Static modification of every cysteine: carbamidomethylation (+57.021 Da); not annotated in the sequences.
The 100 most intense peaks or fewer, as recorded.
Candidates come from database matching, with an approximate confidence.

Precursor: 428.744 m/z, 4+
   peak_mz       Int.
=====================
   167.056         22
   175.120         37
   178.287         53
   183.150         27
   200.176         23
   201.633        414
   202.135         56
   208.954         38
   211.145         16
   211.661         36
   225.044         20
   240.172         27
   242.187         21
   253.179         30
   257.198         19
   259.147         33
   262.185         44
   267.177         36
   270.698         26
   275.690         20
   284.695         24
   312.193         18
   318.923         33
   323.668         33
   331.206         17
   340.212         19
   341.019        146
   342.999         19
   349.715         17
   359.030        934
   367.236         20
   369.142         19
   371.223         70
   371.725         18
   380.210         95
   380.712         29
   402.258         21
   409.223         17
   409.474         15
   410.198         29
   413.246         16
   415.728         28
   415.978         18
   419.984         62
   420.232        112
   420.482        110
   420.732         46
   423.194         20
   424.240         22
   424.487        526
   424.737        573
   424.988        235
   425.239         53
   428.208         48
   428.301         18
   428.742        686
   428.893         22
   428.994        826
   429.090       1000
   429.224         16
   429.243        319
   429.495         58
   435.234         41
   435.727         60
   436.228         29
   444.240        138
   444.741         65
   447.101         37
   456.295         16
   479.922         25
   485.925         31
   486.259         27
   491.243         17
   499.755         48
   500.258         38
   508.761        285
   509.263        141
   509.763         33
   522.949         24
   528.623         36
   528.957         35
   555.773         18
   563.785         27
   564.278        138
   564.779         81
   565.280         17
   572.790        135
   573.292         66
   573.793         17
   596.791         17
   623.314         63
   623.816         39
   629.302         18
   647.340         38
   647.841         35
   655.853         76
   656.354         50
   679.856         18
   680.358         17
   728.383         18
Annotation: y1 +R at 175.12 | y3 +AR at 402.26 | y3++ at 201.63 | y4++ +D at 259.15 | y5++ +E at 323.67 | y6++ +L at 380.21 | y7++ +Q at 444.24 | y8++ +E at 508.76 | y9++ +Q at 572.79 | y10++ +T at 623.31 | y11++ +L at 679.86 | y12++ +P at 728.38 | y12+++ at 485.93 | y13+++ +K at 528.62 | b2 +KK at 257.20 | b5++ +PLT at 284.70 | b7++ +QE at 413.25 | b11++ at 655.85 | y5-NH3 at 629.30 | y7-H2O++ at 435.23 | y7-NH3++ at 435.73 | y8-H2O++ at 499.76 | y9-H2O++ at 563.79 | y9-NH3++ at 564.28 | b2-NH3 at 240.17 | b5-H2O++ at 275.69 | b6-NH3++ at 340.21 | b11-NH3++ at 647.34 | prec-H2O++++ at 424.24 | prec-NH3++++ at 424.49 | prec++++ at 428.74 | internal PL-CO at 183.15 | internal PL at 211.15 | internal PLT at 312.19 | y3++ isotope at 202.14 | y6++ isotope at 380.71 | prec-NH3++++ isotope at 424.74 | prec-NH3++++ 2nd isotope at 424.99 | prec-NH3++++ 3rd isotope at 425.24 | prec++++ isotope at 428.99 | prec++++ 2nd isotope at 429.24 | prec++++ 3rd isotope at 429.50 | y7-NH3++ isotope at 436.23 | y7++ isotope at 444.74 | y12+++ isotope at 486.26 | y8-H2O++ isotope at 500.26 | y8++ isotope at 509.26 | y8++ 2nd isotope at 509.76 | y13+++ isotope at 528.96 | y9-NH3++ isotope at 564.78 | y9-NH3++ 2nd isotope at 565.28 | y9++ isotope at 573.29 | y9++ 2nd isotope at 573.79 | y10++ isotope at 623.82 | b11-NH3++ isotope at 647.84 | b11++ isotope at 656.35 | y11++ isotope at 680.36
Peptide: KKPLTQEQLEDARR (confident, 99%)
PTMs: none
Elemental formula: C72H126N24O24
Calculated monoisotopic mass: 1710.9377 Da
Cleavages seen: 12 of 13
Source protein: Phage repressor protein CI (ECs_0274, Q8X7M5)
Organism: Escherichia coli

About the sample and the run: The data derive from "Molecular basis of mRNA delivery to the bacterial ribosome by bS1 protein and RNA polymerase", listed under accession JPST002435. Species sampled: Escherichia coli. The sample: fraction: peptide SEC fraction 11. Proteolysis: trypsin. Which instrument and fragmentation? Orbitrap Fusion Lumos and HCD.